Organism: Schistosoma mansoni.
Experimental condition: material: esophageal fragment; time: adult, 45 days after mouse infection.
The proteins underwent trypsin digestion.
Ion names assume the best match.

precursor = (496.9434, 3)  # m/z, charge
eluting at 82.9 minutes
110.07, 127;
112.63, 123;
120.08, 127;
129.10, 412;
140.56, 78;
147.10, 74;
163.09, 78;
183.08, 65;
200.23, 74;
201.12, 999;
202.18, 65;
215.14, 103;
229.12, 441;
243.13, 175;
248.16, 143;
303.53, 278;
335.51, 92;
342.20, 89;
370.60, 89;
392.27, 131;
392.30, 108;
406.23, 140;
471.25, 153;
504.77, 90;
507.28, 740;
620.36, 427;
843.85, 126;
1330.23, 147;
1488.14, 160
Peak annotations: 129.10 (y1-H2O) | 201.12 (a2) | 215.14 (internal LT) | 229.12 (b2) | 243.13 (internal LE) | 248.16 (y2) | 342.20 (b3) | 406.23 (y4) | 471.25 (b4) | 507.28 (y5) | 620.36 (y6)
Match: DLLEVADILTSATK
Match probability: 0.99
Mods: none | Chemical formula: C65H113N15O24 | Theoretical neutral mass: 1487.8083 Da | Backbone bonds with an ion: 7 of 13 | Measured neutral mass: 1487.808 Da | Order not shown by the fragments: D1-L2, V5-I8, S11-A12, T13-K14